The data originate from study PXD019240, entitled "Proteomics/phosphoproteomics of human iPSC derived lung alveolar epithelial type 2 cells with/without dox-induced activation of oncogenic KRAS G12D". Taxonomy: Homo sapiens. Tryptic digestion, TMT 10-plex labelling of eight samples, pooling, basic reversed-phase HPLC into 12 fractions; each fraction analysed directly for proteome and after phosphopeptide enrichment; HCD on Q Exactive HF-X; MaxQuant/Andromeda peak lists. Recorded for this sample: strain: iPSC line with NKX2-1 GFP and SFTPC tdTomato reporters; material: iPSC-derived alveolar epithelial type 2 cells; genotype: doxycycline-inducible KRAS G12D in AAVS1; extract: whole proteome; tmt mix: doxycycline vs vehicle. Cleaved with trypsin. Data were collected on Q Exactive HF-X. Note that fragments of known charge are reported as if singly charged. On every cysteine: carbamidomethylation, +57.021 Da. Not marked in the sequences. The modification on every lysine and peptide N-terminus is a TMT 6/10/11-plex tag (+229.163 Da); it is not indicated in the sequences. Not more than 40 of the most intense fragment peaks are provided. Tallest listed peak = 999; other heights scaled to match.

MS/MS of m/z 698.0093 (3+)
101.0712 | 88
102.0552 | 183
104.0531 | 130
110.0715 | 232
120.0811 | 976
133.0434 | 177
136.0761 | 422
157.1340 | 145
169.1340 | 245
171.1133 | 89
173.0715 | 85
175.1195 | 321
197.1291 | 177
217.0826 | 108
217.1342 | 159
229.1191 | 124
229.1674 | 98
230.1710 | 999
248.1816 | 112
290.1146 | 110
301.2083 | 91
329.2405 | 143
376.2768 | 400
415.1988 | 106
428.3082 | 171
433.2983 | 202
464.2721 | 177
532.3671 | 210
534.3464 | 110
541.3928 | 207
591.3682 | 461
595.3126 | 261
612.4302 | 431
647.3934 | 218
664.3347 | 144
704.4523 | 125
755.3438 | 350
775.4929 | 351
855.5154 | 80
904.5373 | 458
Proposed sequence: AYMCPFMQFIEGGRR
Estimated probability: 0.90
Mass error: +0.3 ppm
Matched intensity: 43%
Cleavages seen: 5 of 14
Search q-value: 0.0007
Order taken from the database: P5-R14
Fragment matches: 230.1710: whole tag, 120.0811: imm F, 136.0761: imm Y, 755.3438: b(4), 175.1195: y(1), 595.3126: b(3), 102.0552: imm E, 133.0434: imm C(cam), 464.2721: b(2), 104.0531: imm M, 301.2083: b(1), 101.0712: imm Q